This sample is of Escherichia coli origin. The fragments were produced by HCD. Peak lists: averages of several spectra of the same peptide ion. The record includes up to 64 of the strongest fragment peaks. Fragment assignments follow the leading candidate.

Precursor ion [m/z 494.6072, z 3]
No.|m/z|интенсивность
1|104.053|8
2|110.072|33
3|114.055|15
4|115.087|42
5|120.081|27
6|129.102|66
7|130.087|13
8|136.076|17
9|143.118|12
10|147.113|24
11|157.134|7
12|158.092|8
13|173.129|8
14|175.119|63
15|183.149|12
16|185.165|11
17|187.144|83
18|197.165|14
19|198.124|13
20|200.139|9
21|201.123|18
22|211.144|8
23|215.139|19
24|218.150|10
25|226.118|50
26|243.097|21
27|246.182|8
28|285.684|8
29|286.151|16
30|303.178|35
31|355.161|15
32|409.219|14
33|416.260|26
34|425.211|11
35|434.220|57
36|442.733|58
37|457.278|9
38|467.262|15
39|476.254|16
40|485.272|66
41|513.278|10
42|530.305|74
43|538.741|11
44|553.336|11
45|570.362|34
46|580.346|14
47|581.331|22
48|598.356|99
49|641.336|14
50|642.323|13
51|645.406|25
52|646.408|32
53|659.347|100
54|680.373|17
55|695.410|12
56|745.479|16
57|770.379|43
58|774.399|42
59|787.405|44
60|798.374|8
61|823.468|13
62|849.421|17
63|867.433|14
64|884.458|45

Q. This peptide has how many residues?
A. The peptide has 12 residues.

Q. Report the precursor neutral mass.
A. First m/z − 1.00728, then × 3: 1480.800 Da.

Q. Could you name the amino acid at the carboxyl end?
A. It is arginine (R).

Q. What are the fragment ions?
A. 175.119 (y1) | 303.178 (y2) | 416.260 (y3) | 530.305 (y4) | 659.347 (y5) | 787.405 (y6) | 884.458 (y7) | 442.733 (y7^2) | 485.272 (b4) | 598.356 (b5) | 695.410 (b6) | 823.468 (b7) | 158.092 (y1-NH3) | 286.151 (y2-NH3) | 513.278 (y4-NH3) | 641.336 (y5-H2O) | 642.323 (y5-NH3) | 770.379 (y6-NH3) | 867.433 (y7-NH3) | 434.220 (y7-NH3^2) | 467.262 (b4-H2O) | 580.346 (b5-H2O) | 581.331 (b5-NH3) | 457.278 (a4) | 570.362 (a5) | 183.149 (IP-CO internal) | 198.124 (PQ-CO internal) | 211.144 (IP internal) | 226.118 (PQ internal) | 355.161 (PQE internal)

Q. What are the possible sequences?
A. KLNEIPQENIQR, probability 0.99